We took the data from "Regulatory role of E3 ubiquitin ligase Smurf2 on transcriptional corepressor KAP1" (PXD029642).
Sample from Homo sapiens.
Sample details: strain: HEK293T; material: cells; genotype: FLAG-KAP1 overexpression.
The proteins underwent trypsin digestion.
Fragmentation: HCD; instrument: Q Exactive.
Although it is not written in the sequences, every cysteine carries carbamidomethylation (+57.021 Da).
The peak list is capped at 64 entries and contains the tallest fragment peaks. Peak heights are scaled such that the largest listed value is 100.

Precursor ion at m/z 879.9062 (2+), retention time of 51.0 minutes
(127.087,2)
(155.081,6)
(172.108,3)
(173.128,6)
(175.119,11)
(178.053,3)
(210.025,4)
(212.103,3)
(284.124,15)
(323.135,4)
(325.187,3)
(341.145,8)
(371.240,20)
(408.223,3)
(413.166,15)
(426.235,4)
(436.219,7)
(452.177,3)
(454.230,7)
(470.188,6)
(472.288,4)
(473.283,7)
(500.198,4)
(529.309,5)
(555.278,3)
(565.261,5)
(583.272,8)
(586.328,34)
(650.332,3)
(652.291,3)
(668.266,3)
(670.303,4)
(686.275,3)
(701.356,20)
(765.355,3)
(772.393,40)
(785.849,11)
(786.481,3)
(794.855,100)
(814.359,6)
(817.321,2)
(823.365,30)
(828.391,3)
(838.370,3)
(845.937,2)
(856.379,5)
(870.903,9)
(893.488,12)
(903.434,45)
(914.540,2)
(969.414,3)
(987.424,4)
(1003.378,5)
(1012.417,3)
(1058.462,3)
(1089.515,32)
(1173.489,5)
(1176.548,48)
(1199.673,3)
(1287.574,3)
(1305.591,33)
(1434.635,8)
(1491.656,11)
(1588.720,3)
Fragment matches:
127.087 → internal-GP-CO
155.081 → internal-GP
175.119 → y1
212.103 → internal-GPG
284.124 → internal-PGE
325.187 → b4
341.145 → internal-GPGE
371.240 → y3
413.166 → internal-PGEE
426.235 → a5
436.219 → b5-H2O
454.230 → b5
472.288 → y4
500.198 → internal-PGEES
529.309 → y5
555.278 → a6
565.261 → b6-H2O
583.272 → b6
586.328 → y6
652.291 → b7-H2O
670.303 → b7
686.275 → internal-PGEESW
701.356 → y7
772.393 → y8
785.849 → y15-H2O²⁺
794.855 → y15²⁺
814.359 → y16-H2O²⁺
823.365 → y16²⁺
828.391 → a8
838.370 → b8-H2O
856.379 → b8
870.903 → parent-H2O²⁺
903.434 → y9
969.414 → b9-H2O
987.424 → b9
1058.462 → b10
1089.515 → y10
1173.489 → b11
1176.548 → y11
1287.574 → y12-H2O
1305.591 → y12
1434.635 → y13
1491.656 → y14
1588.720 → y15
Leading candidate: LGPGEESWMADGGTPVR
Reliability: 99%
Other possibilities: none found
Molecular formula: C75H115N21O26S; Calculated mass: 1757.8043 Da; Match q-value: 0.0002; From protein: KRAB domain-containing protein 4 (KRBOX4, Q5JUW0); Protein's organism: Homo sapiens; Neutral mass: 1757.798 Da